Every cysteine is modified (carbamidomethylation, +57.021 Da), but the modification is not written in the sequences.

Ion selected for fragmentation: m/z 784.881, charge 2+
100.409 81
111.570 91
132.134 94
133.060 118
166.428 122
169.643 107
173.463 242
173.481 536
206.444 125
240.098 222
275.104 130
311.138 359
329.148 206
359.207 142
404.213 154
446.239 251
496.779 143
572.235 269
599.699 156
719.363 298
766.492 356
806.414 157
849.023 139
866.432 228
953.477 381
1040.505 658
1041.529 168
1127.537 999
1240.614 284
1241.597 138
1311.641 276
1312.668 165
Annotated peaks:
- y3 +PSR, 359.207
- y4 +S, 446.239
- y7 +SSV, 719.363
- y8 +F, 866.432
- y9 +S, 953.477
- y10 +S, 1040.505
- y11 +S, 1127.537
- y12 +L, 1240.614
- y13 +A, 1311.641
- b3 +EQA, 329.148
- b2-H2O, 240.098
- b3-H2O, 311.138
Candidate: EQALSSSFSSVSPSR
Reliability: near certain, 99%
Calculated mass: 1567.7478 Da
Bond coverage: 9 of 14
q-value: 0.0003
Protein match: BTB/POZ domain-containing protein Btb1 (btb1, B6K5R0)
Location: 1162-1176
Precursor neutral mass: 1567.747 Da
Order not shown by the fragments: E1-Q2, S9-V11, P13-R15

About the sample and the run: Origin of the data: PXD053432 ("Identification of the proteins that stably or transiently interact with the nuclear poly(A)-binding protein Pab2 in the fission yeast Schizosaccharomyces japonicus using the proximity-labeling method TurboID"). Sample: Schizosaccharomyces japonicus. Cells lysed in RIPA buffer; biotinylated proteins captured on streptavidin beads, trypsin-digested, desalted on SOLAµ plates; label-free nanoLC-MS/MS (Easy-nLC 1200, 60-min C18 gradient) on Orbitrap Fusion; MaxQuant search. Sample details: material: vegetative cells; genotype: Pab2-TurboID fusion; treatment: bait: Pab2-TurboID proximity labeling; extract: streptavidin enrichment of biotinylated proteins. Protease: trypsin. The peptide ions were fragmented by HCD; the mass spectrometer was Orbitrap Fusion.